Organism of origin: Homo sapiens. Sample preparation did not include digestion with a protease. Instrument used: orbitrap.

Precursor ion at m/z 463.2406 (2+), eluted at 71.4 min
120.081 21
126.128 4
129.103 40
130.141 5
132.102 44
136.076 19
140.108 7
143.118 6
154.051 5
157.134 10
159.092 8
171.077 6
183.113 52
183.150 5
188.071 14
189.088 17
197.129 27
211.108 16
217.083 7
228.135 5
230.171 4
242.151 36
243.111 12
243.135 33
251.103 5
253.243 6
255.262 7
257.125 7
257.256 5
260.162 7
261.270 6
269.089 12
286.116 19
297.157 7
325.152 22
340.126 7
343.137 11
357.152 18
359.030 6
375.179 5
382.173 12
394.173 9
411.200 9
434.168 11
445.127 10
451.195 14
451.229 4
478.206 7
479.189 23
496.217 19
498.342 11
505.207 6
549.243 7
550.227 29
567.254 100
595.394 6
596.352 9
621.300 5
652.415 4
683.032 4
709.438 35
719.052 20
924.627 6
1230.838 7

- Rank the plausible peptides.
  (-17.03)-QVNGNAVQL
Estimated confidence: 99%

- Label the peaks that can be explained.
  567.254	b6+
183.113	a2+
132.102	y1+
242.151	y2-H2O+
243.135	y2-NH3+
550.227	b6-NH3+
479.189	b5-NH3+
325.152	b3+
286.116	int NGN
496.217	b5+
357.152	int NGNA
211.108	b2+
382.173	b4+
243.111	int GNA
549.243	b6-H2O+
478.206	b5-H2O+
260.162	y2+
297.157	a3+
228.135	int VQ